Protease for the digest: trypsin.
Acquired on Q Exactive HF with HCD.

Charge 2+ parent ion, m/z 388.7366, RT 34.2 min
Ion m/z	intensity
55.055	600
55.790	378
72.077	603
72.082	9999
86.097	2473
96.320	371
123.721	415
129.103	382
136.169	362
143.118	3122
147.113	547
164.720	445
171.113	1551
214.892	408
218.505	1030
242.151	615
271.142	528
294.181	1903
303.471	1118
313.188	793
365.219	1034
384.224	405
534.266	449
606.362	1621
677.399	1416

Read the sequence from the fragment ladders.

Neutral precursor mass: 775.459 Da, from m/z 388.7366 at charge 2+.

Reading the y ions from the C-terminus, with water plus a proton (19.018) as the start:
y1 147.113: +128.095 = K
y2 294.181: +147.068 = F
y3 365.219: +71.038 = A
y? 606.362: +241.143 = a gap that fits L/I + Q (order open)
y? 677.399: +71.037 = A
Final y -> MH+: 99.07 = V

Result: VA[241.143 Da]AFK, incomplete where a mass is shown.

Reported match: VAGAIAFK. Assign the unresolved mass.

- GAI: calculated 241.143, observed 241.143
The peptide's calculated mass is 775.459 Da.

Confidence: 99%
Peak labels: imm(V) (72.08); imm(L/I) (86.10); y1-H2O+ (129.10); a2+ (143.12); y1+ (147.11); b2+ (171.11); int GAI (242.15); y2+ (294.18); int AGAI (313.19); y3+ (365.22); y6+ (606.36); y7+ (677.40)